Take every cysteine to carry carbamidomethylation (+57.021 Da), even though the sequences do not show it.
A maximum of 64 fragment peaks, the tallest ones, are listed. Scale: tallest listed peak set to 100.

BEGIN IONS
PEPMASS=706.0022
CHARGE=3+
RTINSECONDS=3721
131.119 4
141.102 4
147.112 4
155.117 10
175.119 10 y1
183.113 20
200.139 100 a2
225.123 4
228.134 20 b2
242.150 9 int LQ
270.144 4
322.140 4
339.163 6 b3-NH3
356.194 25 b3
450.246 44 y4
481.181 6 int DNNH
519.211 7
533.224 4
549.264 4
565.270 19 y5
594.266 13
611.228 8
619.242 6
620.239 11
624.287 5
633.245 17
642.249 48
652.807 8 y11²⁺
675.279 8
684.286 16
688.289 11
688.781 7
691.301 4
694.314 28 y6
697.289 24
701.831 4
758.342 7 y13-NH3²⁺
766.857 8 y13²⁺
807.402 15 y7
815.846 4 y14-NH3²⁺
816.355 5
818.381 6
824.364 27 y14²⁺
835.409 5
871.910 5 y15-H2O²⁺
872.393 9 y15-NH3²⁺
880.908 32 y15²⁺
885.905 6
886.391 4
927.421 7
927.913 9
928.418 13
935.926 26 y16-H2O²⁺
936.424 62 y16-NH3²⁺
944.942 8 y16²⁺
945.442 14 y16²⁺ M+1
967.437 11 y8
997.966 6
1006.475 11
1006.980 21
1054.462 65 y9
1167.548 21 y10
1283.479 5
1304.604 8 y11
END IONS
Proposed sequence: NLQLDNNHISCIEDGAFR
ID confidence: very strong
Mods: only the fixed ones; Molecular formula: C88H138N28O31S; Theoretical neutral mass: 2114.9804 Da; Error: +2.1 ppm; Share of listed intensity explained: 63%; Bond coverage: 13 of 17; Protein match: Slit homolog 3 protein (Slit3, Q9WVB4); Residues: 161-178; Precursor neutral mass: 2114.985 Da

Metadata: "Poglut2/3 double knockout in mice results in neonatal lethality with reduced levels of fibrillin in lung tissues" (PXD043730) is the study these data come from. The sample was taken from Mus musculus. The enzyme used for digestion was trypsin. Which instrument and fragmentation? Q Exactive and HCD.